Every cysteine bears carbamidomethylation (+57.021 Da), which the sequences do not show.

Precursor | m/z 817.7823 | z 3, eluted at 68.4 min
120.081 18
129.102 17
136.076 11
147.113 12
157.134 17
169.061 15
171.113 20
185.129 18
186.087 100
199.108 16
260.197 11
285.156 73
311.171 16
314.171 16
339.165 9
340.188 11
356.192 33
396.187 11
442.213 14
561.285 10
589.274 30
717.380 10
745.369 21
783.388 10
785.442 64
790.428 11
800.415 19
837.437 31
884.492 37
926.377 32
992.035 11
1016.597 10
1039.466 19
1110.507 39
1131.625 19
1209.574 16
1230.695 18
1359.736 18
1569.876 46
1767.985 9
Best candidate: ANVALGGTPTPLEVDDALKETVLK (prob. 0.99)
PTMs: none; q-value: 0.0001; Order taken from the database: A1-N2, G6-T8, P9-T10, P11-L12, D16-V22
Peak assignments: 129.102 (y1-H2O), 147.113 (y1), 157.134 (internal AL-CO), 169.061 (b2-NH3), 171.113 (internal VA), 185.129 (internal AL), 186.087 (b2), 199.108 (internal TP), 260.197 (y2), 285.156 (b3), 339.165 (b4-NH3), 340.188 (internal PLE), 356.192 (b4), 785.442 (y14^2), 884.492 (y16^2), 992.035 (y19^2), 1016.597 (y9), 1131.625 (y10), 1230.695 (y11), 1359.736 (y12), 1569.876 (y14), 1767.985 (y16)

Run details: The proteins were cleaved with trypsin. MS/MS on Orbitrap Exploris 480, fragmentation by HCD.